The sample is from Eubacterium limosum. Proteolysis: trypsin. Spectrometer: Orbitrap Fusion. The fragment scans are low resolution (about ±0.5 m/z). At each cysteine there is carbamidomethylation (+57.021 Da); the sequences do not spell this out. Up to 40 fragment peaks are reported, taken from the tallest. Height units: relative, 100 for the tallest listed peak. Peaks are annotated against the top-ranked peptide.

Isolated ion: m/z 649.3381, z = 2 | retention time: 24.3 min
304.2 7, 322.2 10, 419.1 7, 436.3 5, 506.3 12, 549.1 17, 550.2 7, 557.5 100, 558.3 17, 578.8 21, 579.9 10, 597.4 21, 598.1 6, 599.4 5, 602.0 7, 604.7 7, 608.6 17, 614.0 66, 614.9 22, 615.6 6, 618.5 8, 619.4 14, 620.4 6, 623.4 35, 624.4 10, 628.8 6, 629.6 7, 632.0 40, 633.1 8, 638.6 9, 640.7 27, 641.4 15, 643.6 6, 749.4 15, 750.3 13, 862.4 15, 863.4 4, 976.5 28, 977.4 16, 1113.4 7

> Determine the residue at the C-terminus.
Arginine, i.e. R.

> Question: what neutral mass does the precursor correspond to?
The expression (m/z − 1.00728) × 2 evaluates to 1296.662 Da.

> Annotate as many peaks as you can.
ion	m/z
y4	506.3
y6 +EN	749.4
y7 +I	862.4
y9 +HN	1113.4
y9++	557.5
y10++ +I	614.0
b4	436.3
y2 or b3	322.2
y8 or b9	976.5
precursor-H2O++	640.7
y7 isotope	863.4

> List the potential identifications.
1) AIHNIENSPFR - very high